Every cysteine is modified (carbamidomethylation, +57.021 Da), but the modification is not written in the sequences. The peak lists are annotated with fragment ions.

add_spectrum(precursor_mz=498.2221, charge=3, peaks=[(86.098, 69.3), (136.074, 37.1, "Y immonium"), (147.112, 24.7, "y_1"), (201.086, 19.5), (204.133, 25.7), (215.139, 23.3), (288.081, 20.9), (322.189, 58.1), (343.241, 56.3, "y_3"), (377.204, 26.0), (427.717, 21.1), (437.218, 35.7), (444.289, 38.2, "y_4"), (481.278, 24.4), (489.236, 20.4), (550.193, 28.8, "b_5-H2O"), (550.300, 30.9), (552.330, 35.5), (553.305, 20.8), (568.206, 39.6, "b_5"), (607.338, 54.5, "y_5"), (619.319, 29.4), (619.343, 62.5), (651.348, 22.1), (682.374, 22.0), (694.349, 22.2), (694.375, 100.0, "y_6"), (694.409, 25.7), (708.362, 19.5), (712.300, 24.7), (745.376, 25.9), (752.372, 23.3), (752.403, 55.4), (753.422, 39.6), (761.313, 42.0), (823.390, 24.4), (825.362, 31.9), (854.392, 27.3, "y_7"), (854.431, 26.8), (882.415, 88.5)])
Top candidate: MDGTYACSYTPVK
Certainty: probable
Lower-ranked matches: none close
PTMs: only the fixed ones | Chemical formula: C64H97N15O22S2 | Calculated mass: 1491.6374 Da | Precursor error: +4.7 ppm | Explained intensity: 29% | Backbone bonds with an ion: 7 of 12 | From protein: Filamin-B (FLNB, O75369) | Precursor neutral mass: 1491.644 Da | Residues whose order the peaks leave open: M1-Y5, P11-V12

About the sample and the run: Sample source (organism): Homo sapiens. Sample details: material: induced pluripotent stem cells; strain: 32R1-P32. The digest was prepared with trypsin. Mass spectrometer used: TripleTOF 5600.